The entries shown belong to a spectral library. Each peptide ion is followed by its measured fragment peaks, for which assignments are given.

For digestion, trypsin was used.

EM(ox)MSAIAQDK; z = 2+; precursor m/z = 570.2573
<pre>
84.045, 53 "immonium E-H2O"
84.082, 48 "immonium K-NH3"
86.097, 131 "immonium L/I"
96.203, 21
101.072, 44 "immonium Q"
102.056, 32 "a(1)"
104.053, 130 "immonium M"
110.072, 43
129.103, 102 "y(1)-H2O"
129.680, 24
130.087, 56 "y(1)-NH3"
139.086, 45
147.113, 136 "y(1)"
167.082, 250
178.051, 51
184.946, 28
185.093, 51
191.086, 29
195.077, 331
196.061, 100
200.103, 33 "internal AQ"
200.139, 25
210.966, 40
213.087, 158 "b(2)-CH4SO"
218.857, 28
231.080, 32
241.082, 30
244.129, 35 "y(2)-H2O"
250.120, 31
259.075, 999 "b(2)-H2O"
259.100, 46
262.140, 216 "y(2)"
272.105, 31
277.086, 244 "b(2)"
314.118, 31
315.128, 36 "internal AQD"
362.125, 45
365.194, 104
372.189, 62 "y(3)-H2O"
373.172, 128 "y(3)-NH3"
390.116, 118 "b(3)-H2O"
390.200, 170 "y(3)"
408.129, 46 "b(3)"
426.200, 41
457.728, 39
459.136, 228
461.235, 797 "y(4)"
477.150, 104 "b(4)-H2O"
529.255, 34
530.175, 219
538.763, 52
548.186, 37 "b(5)-H2O"
574.321, 399 "y(5)"
645.358, 406 "y(6)"
711.105, 32
713.396, 34
732.391, 609 "y(7)"
734.357, 32
753.400, 48
778.383, 61
863.430, 421 "y(8)"
989.439, 30
1182.695, 35
</pre>
Estimated confidence: very strong, 99%

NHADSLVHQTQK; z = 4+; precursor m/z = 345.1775
<pre>
98.985, 42
110.072, 699 "immonium H"
129.102, 636 "y(1)-H2O"
130.086, 243 "y(1)-NH3"
133.086, 197
147.113, 308 "y(1)"
164.118, 42
166.061, 222
167.045, 162
173.129, 274
185.165, 828 "internal LV-CO"
209.140, 123 "internal VH-CO"
213.160, 219 "internal LV"
219.088, 39
220.108, 236
224.091, 40
228.134, 39
231.098, 86
235.083, 333 "b(2)-NH3"
237.135, 591 "internal VH"
239.088, 150
239.611, 84
240.134, 108
248.161, 219
252.109, 659 "b(2)"
253.608, 113
257.161, 41 "y(2)-H2O"
262.616, 43
266.124, 207 "internal HQ"
275.171, 42 "y(2)"
296.646, 180
303.653, 111
305.136, 95 "b(3)-H2O"
306.118, 141 "b(3)-NH3"
312.662, 80 "y(5)-NH3++"
321.172, 999 "y(5)++"
323.146, 302 "b(3)"
327.202, 322
340.168, 74
358.173, 42 "internal QTQ"
362.194, 106 "y(6)-NH3++"
365.195, 131 "internal VHQ"
370.706, 938 "y(6)++"
376.221, 186 "y(3)"
379.137, 43
403.135, 42
404.122, 89
421.147, 221 "b(4)-NH3"
427.247, 106 "y(7)++"
438.173, 312 "b(4)"
439.170, 89
469.242, 78
475.288, 792
486.268, 172 "y(4)-H2O"
487.250, 269 "y(4)-NH3"
490.170, 132
497.210, 77 "a(5)"
504.276, 363 "y(4)"
507.194, 221 "b(5)-H2O"
508.185, 111
525.206, 371 "b(5)"
574.357, 344
641.337, 350 "y(5)"
740.402, 71 "y(6)"
</pre>
Estimated confidence: very strong, 99%

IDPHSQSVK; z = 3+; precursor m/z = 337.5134
<pre>
72.081, 63 "immonium V"
84.081, 74 "immonium K-NH3"
86.097, 999 "immonium L/I"
101.060, 33
110.072, 110 "immonium H"
129.102, 117 "y(1)-H2O"
130.086, 109 "y(1)-NH3"
147.113, 170 "y(1)"
166.061, 52
183.113, 94
185.093, 33
201.124, 125 "a(2)"
207.124, 43 "internal PH-CO"
229.118, 113 "b(2)"
235.119, 205 "internal PH"
246.182, 20 "y(2)"
332.136, 17
333.214, 23 "y(3)"
334.179, 79 "y(6)-H2O++"
343.185, 434 "y(6)++"
348.177, 51
350.148, 13 "internal DPH"
374.196, 15
382.707, 117 "y(7)-H2O++"
391.711, 520 "y(7)++"
422.183, 14
449.226, 66 "y(8)++"
450.222, 17
519.232, 26
521.247, 15
537.240, 18 "internal PHSQS"
548.304, 210 "y(5)"
618.300, 28
685.364, 100 "y(6)"
</pre>
Estimated confidence: very strong, 99%